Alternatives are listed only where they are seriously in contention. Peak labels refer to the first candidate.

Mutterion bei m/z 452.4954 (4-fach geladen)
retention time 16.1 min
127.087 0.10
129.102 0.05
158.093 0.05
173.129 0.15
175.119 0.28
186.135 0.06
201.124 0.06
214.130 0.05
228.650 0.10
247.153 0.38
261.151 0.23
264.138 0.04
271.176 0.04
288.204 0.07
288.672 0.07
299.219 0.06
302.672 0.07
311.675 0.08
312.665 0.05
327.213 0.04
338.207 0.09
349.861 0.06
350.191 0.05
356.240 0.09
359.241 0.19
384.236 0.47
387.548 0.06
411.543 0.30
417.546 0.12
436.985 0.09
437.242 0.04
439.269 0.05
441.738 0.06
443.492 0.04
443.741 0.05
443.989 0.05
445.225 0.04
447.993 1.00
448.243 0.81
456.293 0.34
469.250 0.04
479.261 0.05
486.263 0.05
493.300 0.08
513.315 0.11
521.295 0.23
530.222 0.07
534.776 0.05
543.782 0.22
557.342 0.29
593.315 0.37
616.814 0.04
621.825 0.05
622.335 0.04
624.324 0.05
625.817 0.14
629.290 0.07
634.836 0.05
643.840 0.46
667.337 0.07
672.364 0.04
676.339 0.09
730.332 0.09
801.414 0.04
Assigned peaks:
- 447.993: prec-H2O++++
- 448.243: prec-NH3++++
- 384.236: b3
- 643.840: y11++
- 593.315: y10++
- 456.293: y4
- 557.342: y5
- 175.119: y1
- 521.295: b4
- 261.151: b4++
- 543.782: y9++
- 359.241: y3
- 173.129: int. TV-CO
- 625.817: b10++
- 417.546: b10+++
- 228.650: y4++
- 676.339: b11++
- 356.240: a3
- 493.300: a4
- 311.675: b5++
- 288.204: y2
- 667.337: b11-H2O++
- 302.672: b5-H2O++
- 530.222: int. ERED
- 186.135: a1
- 201.124: int. TV
- 299.219: a2
- 479.261: y8++
- 439.269: y4-NH3
- 634.836: y11-H2O++
- 534.776: y9-H2O++
- 158.093: y1-NH3
- 214.130: b1
- 327.213: b2
- 616.814: b10-H2O++
- 801.414: y7
- 672.364: y6
- 271.176: y2-NH3
Candidate: [Carbamidomethyl]-RIGHTVEREDTPAIR [more likely than not]; or RIGH[Carbamidomethyl]TVEREDTPAIR [less likely]
The peaks do not settle the modification site.
Observed mass: 1805.952 Da

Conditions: Recorded for this sample: method: data-dependent acquisition. The protease here was trypsin. Tandem mass spectra were obtained by HCD.